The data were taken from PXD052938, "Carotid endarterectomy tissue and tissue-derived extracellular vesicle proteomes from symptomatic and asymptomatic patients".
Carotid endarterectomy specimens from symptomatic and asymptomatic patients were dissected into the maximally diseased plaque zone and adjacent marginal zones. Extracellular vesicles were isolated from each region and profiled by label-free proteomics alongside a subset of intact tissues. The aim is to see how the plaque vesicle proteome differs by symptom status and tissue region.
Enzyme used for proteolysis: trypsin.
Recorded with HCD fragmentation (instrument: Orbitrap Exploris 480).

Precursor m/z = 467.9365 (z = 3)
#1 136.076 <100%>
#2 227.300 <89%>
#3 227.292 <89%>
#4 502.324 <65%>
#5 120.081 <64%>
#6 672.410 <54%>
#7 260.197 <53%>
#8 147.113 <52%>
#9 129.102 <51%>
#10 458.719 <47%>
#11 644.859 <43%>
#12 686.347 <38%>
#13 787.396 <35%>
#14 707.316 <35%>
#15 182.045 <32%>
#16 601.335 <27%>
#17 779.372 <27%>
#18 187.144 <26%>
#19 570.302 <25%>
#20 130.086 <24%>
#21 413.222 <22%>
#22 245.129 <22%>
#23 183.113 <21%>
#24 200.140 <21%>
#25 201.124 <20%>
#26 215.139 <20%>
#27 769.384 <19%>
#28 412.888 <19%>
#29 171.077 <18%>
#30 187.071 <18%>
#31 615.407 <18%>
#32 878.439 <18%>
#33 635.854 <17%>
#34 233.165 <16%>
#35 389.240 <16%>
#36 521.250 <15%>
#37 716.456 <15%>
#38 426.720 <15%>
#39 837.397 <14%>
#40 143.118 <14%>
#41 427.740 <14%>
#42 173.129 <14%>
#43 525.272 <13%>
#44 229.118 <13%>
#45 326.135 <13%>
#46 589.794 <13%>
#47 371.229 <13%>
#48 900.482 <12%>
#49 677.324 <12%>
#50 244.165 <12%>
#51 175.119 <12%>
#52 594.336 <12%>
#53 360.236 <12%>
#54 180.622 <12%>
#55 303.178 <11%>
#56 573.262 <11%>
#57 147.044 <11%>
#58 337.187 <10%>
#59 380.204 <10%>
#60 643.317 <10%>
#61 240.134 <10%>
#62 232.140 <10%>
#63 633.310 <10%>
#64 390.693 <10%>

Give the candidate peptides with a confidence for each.
LTREGETIIELK
How sure: 0.99

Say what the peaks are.
| m/z | ion |
|---|---|
| 129.102 | y(1)-18 |
| 130.086 | y(1)-17 |
| 147.113 | y(1) |
| 187.144 | a(2) |
| 215.139 | b(2) |
| 260.197 | y(2) |
| 371.229 | y(3)-18 |
| 389.240 | y(3) |
| 502.324 | y(4) |
| 594.336 | y(10)^2 |
| 615.407 | y(5) |
| 635.854 | y(11)-18^2 |
| 644.859 | y(11)^2 |
| 686.347 | b(6) |
| 716.456 | y(6) |
| 769.384 | b(7)-18 |
| 787.396 | b(7) |
| 900.482 | b(8) |

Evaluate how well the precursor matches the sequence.
The error is +0.1 ppm, given a calculated m/z of 467.9364.

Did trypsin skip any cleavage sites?
1; cleavage was missed after R3.

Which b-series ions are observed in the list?
b2, b6, b7 and b8.

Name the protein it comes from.
Leukocyte surface antigen CD47 (CD47, Q08722), residues 119 to 130.